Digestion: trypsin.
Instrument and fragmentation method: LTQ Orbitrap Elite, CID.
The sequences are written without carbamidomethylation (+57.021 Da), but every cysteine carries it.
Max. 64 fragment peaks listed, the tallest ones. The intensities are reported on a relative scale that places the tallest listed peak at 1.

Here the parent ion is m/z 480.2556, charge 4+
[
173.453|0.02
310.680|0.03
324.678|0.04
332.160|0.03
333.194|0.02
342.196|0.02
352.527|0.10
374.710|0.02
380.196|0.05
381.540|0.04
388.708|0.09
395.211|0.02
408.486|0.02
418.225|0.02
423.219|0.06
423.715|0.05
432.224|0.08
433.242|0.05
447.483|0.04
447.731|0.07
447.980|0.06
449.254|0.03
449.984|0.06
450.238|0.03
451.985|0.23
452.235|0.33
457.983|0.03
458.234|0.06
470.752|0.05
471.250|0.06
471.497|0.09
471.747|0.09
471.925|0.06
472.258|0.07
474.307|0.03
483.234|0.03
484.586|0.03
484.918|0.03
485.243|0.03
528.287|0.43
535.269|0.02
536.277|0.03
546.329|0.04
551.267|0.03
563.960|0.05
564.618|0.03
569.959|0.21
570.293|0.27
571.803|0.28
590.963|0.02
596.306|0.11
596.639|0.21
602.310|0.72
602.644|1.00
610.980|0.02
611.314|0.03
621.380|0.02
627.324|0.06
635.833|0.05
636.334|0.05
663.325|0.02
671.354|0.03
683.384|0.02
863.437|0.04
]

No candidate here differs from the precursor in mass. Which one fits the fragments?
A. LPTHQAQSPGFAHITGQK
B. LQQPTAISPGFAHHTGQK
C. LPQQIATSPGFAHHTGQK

The answer is A.

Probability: 99%
Ions assigned: {"b6 2+": 324.68, "y6-H2O 2+": 333.19, "y6 2+": 342.20, "y10 3+": 352.53, "b7-NH3 2+": 380.20, "y11 3+": 381.54, "b7 2+": 388.71, "b8-H2O 2+": 423.22, "b8-NH3 2+": 423.72, "b8 2+": 432.22, "y4": 433.24, "b4": 449.25, "y17 4+": 451.99, "y17 4+ isotope": 452.24, "b13 3+": 458.23, "y9-H2O 2+": 470.75, "y9-NH3 2+": 471.25, "b9-H2O 2+": 471.75, "y10 2+": 528.29, "y15 3+": 536.28, "y5": 546.33, "y16 3+": 569.96, "y16 3+ isotope": 570.29, "y11 2+": 571.80, "y17 3+": 602.31, "y17 3+ isotope": 602.64, "y12-NH3 2+": 627.32, "y12 2+": 635.83, "y12 2+ isotope": 636.33, "internal PTHQAQ": 663.33, "y13 2+": 671.35, "y6": 683.38, "b8": 863.44}